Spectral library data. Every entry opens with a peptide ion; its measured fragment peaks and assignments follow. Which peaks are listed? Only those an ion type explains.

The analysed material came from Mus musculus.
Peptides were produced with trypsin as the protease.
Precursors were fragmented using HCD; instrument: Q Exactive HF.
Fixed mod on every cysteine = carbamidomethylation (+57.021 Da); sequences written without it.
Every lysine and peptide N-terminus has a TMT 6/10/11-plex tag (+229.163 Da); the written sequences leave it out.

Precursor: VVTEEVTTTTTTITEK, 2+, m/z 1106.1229
230.170 (100) "tag ion"
329.238 (49) "b1"
376.276 (34) "y1"
787.440 (31) "b5"
428.307 (29) "b2"
301.244 (24) "a1"
606.367 (21) "y3"
658.397 (20) "b4"
886.506 (13) "b6"
505.318 (11) "y2"
529.355 (10) "b3"
759.445 (10) "a5"
630.401 (9) "a4"
987.554 (5) "b7"
921.544 (4) "y6"
719.450 (4) "y4"
201.123 (4) "internal VT"
185.092 (3) "internal TT-H2O"
820.499 (3) "y5"
1022.590 (3) "y7"
1325.729 (3) "y10"
858.512 (3) "a6"
400.312 (3) "a2"
360.140 (3) "internal TEE"
231.097 (3) "internal TE"
501.359 (2) "a3"
203.103 (2) "internal TT"
969.549 (2) "b7-H2O"
459.208 (2) "internal VTEE"
Reliability: 0.99

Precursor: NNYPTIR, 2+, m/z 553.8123
175.119 (100) "y1"
458.256 (93) "b2"
230.170 (70) "tag ion"
621.320 (62) "b3"
136.076 (56) "immonium Y"
593.325 (40) "a3"
469.277 (28) "y4-NH3"
344.213 (25) "b1"
486.304 (22) "y4"
158.092 (21) "y1-NH3"
271.177 (16) "y2-NH3"
430.261 (15) "a2"
819.421 (15) "b5"
181.097 (14) "internal PT-H2O"
199.108 (13) "internal PT"
801.410 (11) "b5-H2O"
171.113 (10) "internal PT-CO"
288.203 (9) "y2"
316.218 (9) "a1"
791.425 (9) "a5"
649.367 (8) "y5"
763.410 (8) "y6"
157.108 (6) "y1-H2O"
604.293 (5) "b3-NH3"
Reliability: 0.99

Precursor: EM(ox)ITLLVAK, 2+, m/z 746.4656
230.170 (100) "tag ion"
359.212 (47) "b1"
447.313 (46) "y2"
331.217 (41) "a1"
769.466 (41) "b5-CH4SO"
376.275 (41) "y1"
882.550 (41) "b6-CH4SO"
546.381 (39) "y3"
714.466 (39) "precursor-CH4SO^2"
656.382 (33) "b4-CH4SO"
442.250 (32) "b2-CH4SO"
659.466 (30) "y4"
772.550 (24) "y5"
873.598 (19) "y6"
555.334 (19) "b3-CH4SO"
981.619 (16) "b7-CH4SO"
506.249 (12) "b2"
833.465 (10) "b5"
720.380 (9) "b4"
986.682 (8) "y7"
591.338 (6) "a3"
946.546 (6) "b6"
1069.721 (6) "y8-CH4SO"
328.223 (5) "internal ITL"
1052.658 (5) "b8-CH4SO"
310.213 (5) "internal ITL-H2O"
619.332 (5) "b3"
Reliability: 0.99

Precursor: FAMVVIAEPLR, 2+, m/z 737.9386
230.171 (100) "tag ion"
175.119 (33) "y1"
385.256 (32) "y3"
678.386 (26) "b4"
579.316 (24) "b3"
777.454 (24) "b5"
377.239 (24) "b1"
368.229 (19) "y3-NH3"
120.081 (16) "immonium F"
183.150 (14) "internal PL-CO"
349.244 (12) "a1"
211.144 (11) "internal PL"
448.276 (11) "b2"
890.538 (7) "b6"
1098.632 (7) "y10"
158.093 (7) "y1-NH3"
302.153 (4) "internal AMV"
271.176 (3) "y2-NH3"
797.486 (3) "y7"
367.246 (2) "y3-H2O"
896.555 (2) "y8"
961.572 (2) "b7"
185.129 (2) "internal IA"
Reliability: 0.99